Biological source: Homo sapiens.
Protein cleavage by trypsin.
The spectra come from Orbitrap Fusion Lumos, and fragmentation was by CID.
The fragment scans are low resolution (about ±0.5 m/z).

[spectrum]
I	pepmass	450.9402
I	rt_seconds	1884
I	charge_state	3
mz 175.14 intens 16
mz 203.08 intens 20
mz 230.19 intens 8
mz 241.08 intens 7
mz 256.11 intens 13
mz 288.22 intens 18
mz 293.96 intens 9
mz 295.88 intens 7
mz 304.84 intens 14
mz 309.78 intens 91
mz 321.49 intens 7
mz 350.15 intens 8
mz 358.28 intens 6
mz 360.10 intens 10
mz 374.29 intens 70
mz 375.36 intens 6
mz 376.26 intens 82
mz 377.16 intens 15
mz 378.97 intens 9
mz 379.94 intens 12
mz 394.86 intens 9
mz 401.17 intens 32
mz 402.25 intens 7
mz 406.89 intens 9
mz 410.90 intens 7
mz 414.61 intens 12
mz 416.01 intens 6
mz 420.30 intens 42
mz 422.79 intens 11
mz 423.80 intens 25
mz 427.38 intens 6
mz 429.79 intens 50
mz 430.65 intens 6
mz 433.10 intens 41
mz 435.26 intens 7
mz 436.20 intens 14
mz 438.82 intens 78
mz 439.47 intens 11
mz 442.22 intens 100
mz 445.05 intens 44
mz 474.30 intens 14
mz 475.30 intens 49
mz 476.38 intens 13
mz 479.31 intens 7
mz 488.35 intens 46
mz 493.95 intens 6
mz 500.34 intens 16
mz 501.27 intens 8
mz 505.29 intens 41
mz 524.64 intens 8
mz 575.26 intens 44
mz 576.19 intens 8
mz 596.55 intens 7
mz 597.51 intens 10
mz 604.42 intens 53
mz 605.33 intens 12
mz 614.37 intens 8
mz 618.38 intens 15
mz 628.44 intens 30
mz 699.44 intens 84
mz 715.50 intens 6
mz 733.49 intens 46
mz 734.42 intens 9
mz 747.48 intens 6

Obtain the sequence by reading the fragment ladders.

The precursor has m/z 450.9402 and charge 3+, which gives a neutral mass of 1349.799 Da.

From a start of water plus a proton (19.018), the y ions read from the C-terminal end:
y1 376.26: +357.24 = K(+229.16)
y2 475.30: +99.04 = V
y3 604.42: +129.12 = E
y4 733.49: +129.07 = E
Going from the last y ion to the whole peptide (MH+): 617.32 = a gap, left open

Series: b; read from: N-terminus; start: a proton (1.007):
b2 505.29: +504.28 = a gap that may be F + K(+229.16), or K(+229.16) + M(+15.99) (this step gives no order)
b3 618.38: +113.09 = L/I
b4 747.48: +129.10 = E
Beyond the last b ion, up to the whole peptide (MH+, less water): 585.32 = a gap, left open

Partial sequence: [504.28 Da]LEEVK[TMT6plex]. L stands for leucine or isoleucine, which have the same mass.

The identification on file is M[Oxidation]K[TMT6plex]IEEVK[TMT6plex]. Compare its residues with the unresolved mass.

504.28 = M[Oxidation]K[TMT6plex] (calculated 504.293)
Calculated mass 1349.799 Da; observed 1349.799 Da.

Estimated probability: 98%
Peaks accounted for:
* 309.78 = b3++
* 374.29 = b4++
* 376.26 = y1
* 377.16 = y1 M+1
* 423.80 = y5++
* 438.82 = b5++
* 445.05 = precursor-H2O+++
* 475.30 = y2
* 476.38 = y2 M+1
* 479.31 = b6-H2O++
* 488.35 = b6++
* 505.29 = b2
* 604.42 = y3
* 605.33 = y3 M+1
* 618.38 = b3
* 733.49 = y4
* 734.42 = y4 M+1
* 747.48 = b4